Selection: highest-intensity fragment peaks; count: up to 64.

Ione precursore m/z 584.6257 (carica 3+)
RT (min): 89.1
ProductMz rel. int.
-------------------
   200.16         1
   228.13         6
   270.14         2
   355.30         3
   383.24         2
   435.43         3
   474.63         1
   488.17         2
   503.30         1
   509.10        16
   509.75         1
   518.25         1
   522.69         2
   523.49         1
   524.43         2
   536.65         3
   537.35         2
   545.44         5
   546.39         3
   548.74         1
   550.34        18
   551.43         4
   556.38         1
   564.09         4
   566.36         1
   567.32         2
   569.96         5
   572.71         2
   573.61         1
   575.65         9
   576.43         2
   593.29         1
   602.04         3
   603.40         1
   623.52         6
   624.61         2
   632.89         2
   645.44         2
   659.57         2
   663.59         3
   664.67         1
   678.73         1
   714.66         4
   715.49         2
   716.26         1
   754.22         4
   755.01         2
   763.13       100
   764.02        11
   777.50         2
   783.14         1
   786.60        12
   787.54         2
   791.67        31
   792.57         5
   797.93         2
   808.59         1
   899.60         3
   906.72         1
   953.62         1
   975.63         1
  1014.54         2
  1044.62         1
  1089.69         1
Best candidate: [Carbamidomethyl]-IGPYDKDENIDFLR [very likely]
PTMs: carbamidomethylation on the N-terminus; Formula: C78H118N20O26; Calculated monoisotopic mass: 1750.8526 Da; Matched intensity: 63%; Source protein: Serine-protein kinase RsbW (rsbW, A6QIR1); Location: 99-112; Precursor neutral mass: 1750.855 Da
Peaks accounted for:
435.43 y3+ +FLR
550.34 y4+ +D
663.59 y5+ +I
575.65 y9++
714.66 y11++ +YD
763.13 y12++ +P
509.10 y12+++
791.67 y13++ +G
228.13 b2+ +[Carbamidomethyl]-IG
545.44 b9++
602.04 b10++ +I
659.57 b11++ +D
551.43 y4+ isotope
664.67 y5+ isotope

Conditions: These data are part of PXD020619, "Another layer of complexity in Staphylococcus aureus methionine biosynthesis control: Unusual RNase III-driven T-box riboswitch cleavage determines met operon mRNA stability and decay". The biological material was derived from Staphylococcus aureus subsp. aureus str. Newman. Sample conditions: strain: Newman; material: cells; medium: chemically defined medium without methionine; treatment: methionine addition after methionine deprivation; dose: 10 mM methionine; time: 60 min after methionine addition; method: Orbitrap Elite, label-free. Protease for the digest: trypsin. How were the ions fragmented? By CID. MS2 resolution: low (0.5 m/z tolerance).